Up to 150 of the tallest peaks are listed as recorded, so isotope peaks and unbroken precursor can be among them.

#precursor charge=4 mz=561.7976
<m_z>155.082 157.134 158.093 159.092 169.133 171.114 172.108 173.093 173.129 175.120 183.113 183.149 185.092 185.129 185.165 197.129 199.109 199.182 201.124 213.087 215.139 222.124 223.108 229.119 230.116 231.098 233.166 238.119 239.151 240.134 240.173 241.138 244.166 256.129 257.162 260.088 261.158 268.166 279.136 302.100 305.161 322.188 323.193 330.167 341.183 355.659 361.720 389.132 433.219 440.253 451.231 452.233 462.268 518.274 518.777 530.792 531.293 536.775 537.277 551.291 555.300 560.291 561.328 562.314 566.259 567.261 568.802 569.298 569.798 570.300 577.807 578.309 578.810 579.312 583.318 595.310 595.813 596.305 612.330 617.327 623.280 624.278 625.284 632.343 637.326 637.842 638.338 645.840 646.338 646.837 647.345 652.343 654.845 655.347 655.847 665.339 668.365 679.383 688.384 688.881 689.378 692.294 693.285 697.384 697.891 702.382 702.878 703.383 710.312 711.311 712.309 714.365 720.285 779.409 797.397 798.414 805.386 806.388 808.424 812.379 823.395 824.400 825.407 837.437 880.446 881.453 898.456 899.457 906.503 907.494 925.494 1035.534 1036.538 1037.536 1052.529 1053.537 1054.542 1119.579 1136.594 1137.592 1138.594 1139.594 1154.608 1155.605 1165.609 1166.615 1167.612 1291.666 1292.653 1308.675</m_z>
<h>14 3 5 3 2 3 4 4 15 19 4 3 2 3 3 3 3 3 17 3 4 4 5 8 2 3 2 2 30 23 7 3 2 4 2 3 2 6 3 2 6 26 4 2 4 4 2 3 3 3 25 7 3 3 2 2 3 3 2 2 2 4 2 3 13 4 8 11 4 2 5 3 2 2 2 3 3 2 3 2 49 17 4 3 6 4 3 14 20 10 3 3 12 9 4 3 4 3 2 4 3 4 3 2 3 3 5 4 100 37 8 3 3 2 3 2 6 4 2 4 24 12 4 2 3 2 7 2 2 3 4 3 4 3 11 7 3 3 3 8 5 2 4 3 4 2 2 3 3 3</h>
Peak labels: [(155.082, "PG internal"), (158.093, "y1-NH3"), (171.114, "GI internal"), (173.129, "LS-CO internal"), (175.120, "y1"), (183.113, "LS-H2O internal"), (185.092, "PD-CO internal"), (199.109, "TP internal"), (201.124, "LS internal"), (213.087, "PD internal"), (229.119, "VE internal"), (231.098, "ET internal"), (238.119, "TPG-H2O internal"), (239.151, "b2-H2O"), (240.134, "b2-NH3"), (241.138, "b2-NH3 M+1"), (256.129, "TPG internal"), (257.162, "b2"), (260.088, "SGD internal"), (268.166, "PGI internal"), (302.100, "GDE internal"), (305.161, "y2-NH3"), (322.188, "y2"), (323.193, "y2 M+1"), (330.167, "VET internal"), (341.183, "KPD internal"), (355.659, "y6++"), (389.132, "SGDE internal"), (433.219, "y3-H2O"), (440.253, "PDKV internal"), (451.231, "y3"), (452.233, "y3 M+1"), (518.274, "b9-H2O++"), (518.777, "b9-H2O++ M+1"), (536.775, "y10-H2O++"), (537.277, "y10-H2O++ M+1"), (566.259, "y4"), (567.261, "y4 M+1"), (568.802, "b10-H2O++"), (569.298, "b10-NH3++"), (569.798, "b10-NH3++ M+1"), (570.300, "b10-NH3++ M+2"), (577.807, "b10++"), (578.309, "b10++ M+1"), (578.810, "b10++ M+2"), (579.312, "b10++ M+3"), (596.305, "y11++"), (617.327, "b11-H2O++"), (623.280, "y5"), (624.278, "y5 M+1"), (625.284, "y5 M+2"), (645.840, "b12-H2O++"), (646.338, "b12-NH3++"), (646.837, "b12-NH3++ M+1"), (654.845, "b12++"), (655.347, "b12++ M+1"), (655.847, "b12++ M+2"), (668.365, "PDKVEV internal"), (679.383, "b6-NH3"), (693.285, "y6-NH3"), (702.382, "b13-H2O++"), (702.878, "b13-NH3++"), (703.383, "b13-NH3++ M+1"), (710.312, "y6"), (711.311, "y6 M+1"), (712.309, "y6 M+2"), (805.386, "y7-H2O"), (806.388, "y7-H2O M+1"), (808.424, "b7-NH3"), (823.395, "y7"), (824.400, "y7 M+1"), (825.407, "y7 M+2"), (906.503, "b8-H2O"), (907.494, "b8-NH3"), (1035.534, "b19++"), (1036.538, "b9-NH3"), (1037.536, "b9-NH3 M+1"), (1136.594, "b10-H2O"), (1154.608, "b10"), (1155.605, "b10 M+1"), (1291.666, "b12-NH3"), (1308.675, "b12")]
Possible sequences: {"QKPDKVEVETPGILSGDEFR": 0.99}
PTMs: none | Monoisotopic mass: 2243.1434 Da | Matched intensity: 76% | Backbone bonds with an ion: 11 of 19 | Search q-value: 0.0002 | Precursor neutral mass: 2243.161 Da | Order not fixed by the main ion series: Q1-K2, P3-E9, P11-G12

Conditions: Proteolytic enzyme: trypsin. MS/MS acquired on Q Exactive HF.